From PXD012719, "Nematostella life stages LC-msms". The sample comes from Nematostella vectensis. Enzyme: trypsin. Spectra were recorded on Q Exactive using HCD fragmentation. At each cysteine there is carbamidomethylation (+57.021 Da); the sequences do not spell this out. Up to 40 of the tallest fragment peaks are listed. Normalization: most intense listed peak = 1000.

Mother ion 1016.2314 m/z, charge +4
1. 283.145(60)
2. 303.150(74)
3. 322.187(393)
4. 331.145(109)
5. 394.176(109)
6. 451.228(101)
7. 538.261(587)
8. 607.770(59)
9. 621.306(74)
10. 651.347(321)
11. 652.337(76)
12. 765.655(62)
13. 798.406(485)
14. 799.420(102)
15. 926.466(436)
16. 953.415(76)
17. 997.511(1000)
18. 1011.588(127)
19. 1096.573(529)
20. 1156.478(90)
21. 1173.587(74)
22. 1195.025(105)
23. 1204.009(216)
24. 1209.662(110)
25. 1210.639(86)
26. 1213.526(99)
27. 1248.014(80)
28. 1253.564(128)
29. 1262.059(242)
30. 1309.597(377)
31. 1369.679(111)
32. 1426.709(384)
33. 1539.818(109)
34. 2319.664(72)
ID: ADLWENCHIGLPDGDTEANDSLVLGCLVAQFISEFR 90%
Error: +0.7 ppm; Share of listed intensity explained: 79%; Bonds covered: 13 of 35; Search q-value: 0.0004; Taxon: Nematostella vectensis; Stretches of unproven order: A1-L11, P12-V23, F35-R36
Identified fragments: 997.51 y8, 538.26 y4, 1096.57 y9, 798.41 y6, 926.47 y7, 322.19 y2, 1426.71 y12, 1309.60 b11, 651.35 y5, 1262.06 b23^2, 1204.01 b22-17^2, 1369.68 y11, 1209.66 y10, 1539.82 y13, 331.15 internal LGC, 451.23 y3, 953.42 b17-18^2